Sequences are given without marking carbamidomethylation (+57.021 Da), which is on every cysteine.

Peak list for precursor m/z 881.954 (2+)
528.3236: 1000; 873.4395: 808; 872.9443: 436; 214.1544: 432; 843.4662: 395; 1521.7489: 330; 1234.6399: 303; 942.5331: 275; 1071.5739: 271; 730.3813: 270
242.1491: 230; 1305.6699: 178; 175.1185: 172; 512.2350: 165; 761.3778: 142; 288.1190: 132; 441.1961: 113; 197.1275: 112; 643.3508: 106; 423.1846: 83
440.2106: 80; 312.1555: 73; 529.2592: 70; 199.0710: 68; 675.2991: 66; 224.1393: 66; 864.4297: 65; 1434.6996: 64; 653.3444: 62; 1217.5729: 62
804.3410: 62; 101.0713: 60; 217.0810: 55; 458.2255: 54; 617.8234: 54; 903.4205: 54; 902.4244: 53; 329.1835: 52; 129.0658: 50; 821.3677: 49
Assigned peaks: 175.12: y(1) +R; 528.32: y(4) +PQK; 643.35: y(5) +D; 730.38: y(6) +S; 843.47: y(7) +L; 942.53: y(8) +V; 1071.57: y(9) +E; 1234.64: y(10) +Y; 617.82: y(10)++; 1305.67: y(11) +A; 653.34: y(11)++; 1521.75: y(13) +SE; 761.38: y(13)++; 242.15: b(2) +QI; 329.18: b(3) +S; 458.23: b(4) +E; 529.26: b(5) +A; 821.37: b(7) +YE; 224.14: b(2)-H2O; 312.16: b(3)-NH3; 440.21: b(4)-H2O; 441.20: b(4)-NH3; 512.24: b(5)-NH3; 675.30: b(6)-NH3; 804.34: b(7)-NH3; 902.42: b(8)-H2O; 1217.57: b(11)-H2O; 101.07: a(1); 214.15: a(2); 872.94: prec-H2O++; 873.44: prec-NH3++; 199.07: internal SE-H2O; 217.08: internal SE; 288.12: internal SEA; 903.42: b(8)-H2O M+1
Ranking:
#1 QISEAYEVLSDPQKR | 0.99
PTMs: none
Chemical formula: C76H123N21O27
Intensity explained: 95%
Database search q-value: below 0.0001
Order not fixed by the main ion series: Q1-I2, P12-K14

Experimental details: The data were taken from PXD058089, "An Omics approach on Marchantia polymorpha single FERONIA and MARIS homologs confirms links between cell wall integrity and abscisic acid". The sample material stems from Marchantia polymorpha. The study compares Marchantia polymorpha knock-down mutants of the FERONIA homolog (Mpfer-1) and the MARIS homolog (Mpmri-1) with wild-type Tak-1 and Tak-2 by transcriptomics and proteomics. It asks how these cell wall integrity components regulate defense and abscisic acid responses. Conditions of this sample: run type: fraction series; material: thallus with rhizoids; pooled conditions: Tak-1, Tak-2, Mpfer-1, Mpmri-1; extract: strong cation exchange fractionation; fraction: SCX fraction 8. Digest: trypsin. Spectra from Q Exactive Plus, fragmentation method HCD.